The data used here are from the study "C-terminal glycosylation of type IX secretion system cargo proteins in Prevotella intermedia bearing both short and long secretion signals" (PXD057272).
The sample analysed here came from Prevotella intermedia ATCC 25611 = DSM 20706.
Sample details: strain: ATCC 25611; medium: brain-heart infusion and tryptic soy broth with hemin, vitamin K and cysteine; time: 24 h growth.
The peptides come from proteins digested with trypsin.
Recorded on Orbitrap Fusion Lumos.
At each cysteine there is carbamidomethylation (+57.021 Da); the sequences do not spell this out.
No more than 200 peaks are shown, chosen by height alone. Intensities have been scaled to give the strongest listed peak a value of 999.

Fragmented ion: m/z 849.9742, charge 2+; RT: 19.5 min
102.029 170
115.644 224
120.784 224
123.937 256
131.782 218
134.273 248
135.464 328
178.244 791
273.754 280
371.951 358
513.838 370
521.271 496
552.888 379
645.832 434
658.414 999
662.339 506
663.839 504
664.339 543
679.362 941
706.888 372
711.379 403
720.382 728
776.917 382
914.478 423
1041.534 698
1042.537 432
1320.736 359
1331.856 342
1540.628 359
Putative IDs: {"RQEHKPHQPSTIIK": "90%"}
Modifications: none
Chemical formula: C74H123N25O21
Precursor mass error: +0.8 ppm
Bond coverage: 5 of 13
Neutral mass: 1697.934 Da
Residues the ladder does not order: R1-K5, P6-Q8, P9-T11
Assignments:
658.414 → y6+
679.362 → b5+
1041.534 → b8+
521.271 → b8++
663.839 → b11++
720.382 → b12++
776.917 → b13++
662.339 → b5-NH3+
711.379 → b12-H2O++
664.339 → b11++ 13C
1042.537 → b8+ 13C